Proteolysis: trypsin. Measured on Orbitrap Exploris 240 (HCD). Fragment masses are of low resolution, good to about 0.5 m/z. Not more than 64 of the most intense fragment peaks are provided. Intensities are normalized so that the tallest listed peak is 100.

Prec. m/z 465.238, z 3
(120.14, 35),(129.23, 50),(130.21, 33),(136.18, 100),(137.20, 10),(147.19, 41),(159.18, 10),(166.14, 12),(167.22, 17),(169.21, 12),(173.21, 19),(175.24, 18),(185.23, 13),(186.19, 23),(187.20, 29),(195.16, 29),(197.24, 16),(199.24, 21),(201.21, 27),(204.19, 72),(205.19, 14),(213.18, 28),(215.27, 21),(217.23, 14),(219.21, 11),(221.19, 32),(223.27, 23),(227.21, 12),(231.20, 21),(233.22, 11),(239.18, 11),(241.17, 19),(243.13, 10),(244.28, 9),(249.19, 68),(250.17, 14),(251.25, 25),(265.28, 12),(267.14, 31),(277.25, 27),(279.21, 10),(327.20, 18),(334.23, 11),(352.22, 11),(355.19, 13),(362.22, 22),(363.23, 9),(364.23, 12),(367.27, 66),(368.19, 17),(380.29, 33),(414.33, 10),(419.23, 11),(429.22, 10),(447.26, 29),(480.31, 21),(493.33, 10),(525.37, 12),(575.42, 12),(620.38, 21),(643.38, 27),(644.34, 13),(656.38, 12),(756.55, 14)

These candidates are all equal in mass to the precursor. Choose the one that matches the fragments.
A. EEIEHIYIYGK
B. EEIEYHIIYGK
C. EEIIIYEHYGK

EEIEHIYIYGK, option A. For the b and y ions, the match counts are 7 for A, 5 for B and 3 for C.

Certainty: very strong
Fragment ions:
  129.23 y1-H2O
  136.18 immonium Y
  147.19 y1
  186.19 y2-H2O
  187.20 y2-NH3
  204.19 y2
  367.27 y3
  368.19 y3 iso1
  447.26 y7++
  480.31 y4
  643.38 y5
  644.34 y5 iso1
  756.55 y6